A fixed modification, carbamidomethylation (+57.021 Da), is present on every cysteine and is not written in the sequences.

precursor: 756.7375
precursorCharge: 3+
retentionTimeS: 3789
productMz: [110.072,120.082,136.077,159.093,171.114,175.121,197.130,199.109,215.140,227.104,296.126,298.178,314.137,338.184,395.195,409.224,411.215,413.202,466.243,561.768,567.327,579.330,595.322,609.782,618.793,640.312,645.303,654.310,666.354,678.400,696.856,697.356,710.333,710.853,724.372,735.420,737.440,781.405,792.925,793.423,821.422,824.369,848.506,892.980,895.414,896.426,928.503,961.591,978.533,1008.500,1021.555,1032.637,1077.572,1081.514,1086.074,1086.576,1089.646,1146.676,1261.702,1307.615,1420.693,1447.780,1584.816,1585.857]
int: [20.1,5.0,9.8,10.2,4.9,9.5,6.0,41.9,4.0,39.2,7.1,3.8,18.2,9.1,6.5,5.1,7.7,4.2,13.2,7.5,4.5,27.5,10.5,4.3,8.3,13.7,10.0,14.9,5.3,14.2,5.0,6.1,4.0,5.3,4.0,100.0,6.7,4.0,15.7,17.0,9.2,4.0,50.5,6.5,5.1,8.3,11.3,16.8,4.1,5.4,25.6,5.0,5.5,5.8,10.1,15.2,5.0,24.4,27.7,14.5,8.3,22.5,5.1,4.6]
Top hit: PESVASLHWDGGALLGVLQYR (0.99)
Modifications: none
Monoisotopic mass: 2267.1699 Da
Precursor mass error: +9.2 ppm
Bond coverage: 19 of 20
Species: Homo sapiens
Order not fixed by the main ion series: S6-L7
Fragment ions: 110.07 is imm. H; 136.08 is imm. Y; 159.09 is imm. W; 171.11 is int(VA); 175.12 is y1; 199.11 is a2; 227.10 is b2; 296.13 is b3-H2O; 314.14 is b3; 338.18 is y2; 395.20 is b4-H2O; 409.22 is int(ASLH); 411.22 is b8(2+); 413.20 is b4; 466.24 is y3; 561.77 is b10(2+); 579.33 is y4; 609.78 is b12-H2O(2+); 618.79 is b12(2+); 645.30 is b13-H2O(2+); 654.31 is b13(2+); 666.35 is b7-H2O; 678.40 is y5; 710.85 is b14(2+); 735.42 is y6; 792.93 is y14(2+); 793.42 is a8; 821.42 is b8; 848.51 is y7; 892.98 is y16(2+); 928.50 is y17(2+); 961.59 is y8; 1021.56 is y19(2+); 1032.64 is y9; 1077.57 is y20-NH3(2+); 1086.07 is y20(2+); 1086.58 is y20(2+) M+1; 1089.65 is y10; 1146.68 is y11; 1261.70 is y12; 1307.62 is b13; 1420.69 is b14; 1447.78 is y13

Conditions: Sample organism: Homo sapiens. Peptides were fragmented with HCD.